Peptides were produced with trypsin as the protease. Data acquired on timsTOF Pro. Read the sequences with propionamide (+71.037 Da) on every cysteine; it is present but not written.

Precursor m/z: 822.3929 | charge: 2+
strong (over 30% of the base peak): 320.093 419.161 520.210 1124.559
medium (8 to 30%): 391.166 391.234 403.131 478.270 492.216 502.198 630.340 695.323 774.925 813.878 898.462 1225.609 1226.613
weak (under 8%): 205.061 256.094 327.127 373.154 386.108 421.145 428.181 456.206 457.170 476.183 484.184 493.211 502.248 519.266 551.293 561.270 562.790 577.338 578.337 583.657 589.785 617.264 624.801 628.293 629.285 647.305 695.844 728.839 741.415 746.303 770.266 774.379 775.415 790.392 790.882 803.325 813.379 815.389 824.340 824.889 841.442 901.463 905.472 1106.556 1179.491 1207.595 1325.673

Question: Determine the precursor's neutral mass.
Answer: Using (m/z − 1.00728) × 2, the mass is 1642.771 Da.

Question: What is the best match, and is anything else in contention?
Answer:
1. M[Oxidation]GDVTPEGTYVSPFK 99%

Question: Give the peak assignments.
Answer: 205.061 b2+, 256.094 b3-CH4SO+, 320.093 b3+, 391.166 a4+, 391.234 y3+, 419.161 b4+, 456.206 b5-CH4SO+, 478.270 y4+, 492.216 a5+, 502.198 b5-H2O+, 520.210 b5+, 562.790 y10++, 577.338 y5+, 617.264 b6+, 647.305 internal PEGTYV, 746.303 b7+, 803.325 b8+, 813.379 p-H2O++, 813.878 p-NH3++, 841.442 y7+, 898.462 y8+, 1106.556 y10-H2O+, 1124.559 y10+, 1207.595 y11-H2O+, 1225.609 y11+, 1226.613 y11+ iso1